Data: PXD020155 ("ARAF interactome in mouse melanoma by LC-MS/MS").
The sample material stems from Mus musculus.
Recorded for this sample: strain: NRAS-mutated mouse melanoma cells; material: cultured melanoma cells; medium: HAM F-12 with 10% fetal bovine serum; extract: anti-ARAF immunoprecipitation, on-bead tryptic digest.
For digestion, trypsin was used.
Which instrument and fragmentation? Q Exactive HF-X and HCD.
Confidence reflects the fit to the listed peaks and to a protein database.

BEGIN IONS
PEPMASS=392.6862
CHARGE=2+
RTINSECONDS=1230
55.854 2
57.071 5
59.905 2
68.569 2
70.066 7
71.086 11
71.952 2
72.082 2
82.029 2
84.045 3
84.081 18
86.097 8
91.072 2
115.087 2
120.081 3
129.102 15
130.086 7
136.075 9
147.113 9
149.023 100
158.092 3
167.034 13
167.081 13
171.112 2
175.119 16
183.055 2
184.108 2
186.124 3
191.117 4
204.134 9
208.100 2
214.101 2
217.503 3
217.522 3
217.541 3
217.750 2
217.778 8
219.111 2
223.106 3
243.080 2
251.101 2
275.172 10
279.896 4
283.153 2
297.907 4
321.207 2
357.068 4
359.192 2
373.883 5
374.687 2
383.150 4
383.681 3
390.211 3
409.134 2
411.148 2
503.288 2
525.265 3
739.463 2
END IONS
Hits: {"QMSYAGK": 0.90}
Mods: none
Monoisotopic mass: 783.3585 Da
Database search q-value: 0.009
From protein: RNA-binding protein 7 (Rbm7, Q9CQT2)
Position in protein: 153-159
Species: Mus musculus
Marked peaks:
84.045,Q-NH3 immonium
84.081,K-NH3 immonium
129.102,y1-H2O
130.086,y1-NH3
136.075,Y immonium
147.113,y1
186.124,y2-H2O
204.134,y2
243.080,b2-NH3
275.172,y3
383.681,parent-H2O++
525.265,y5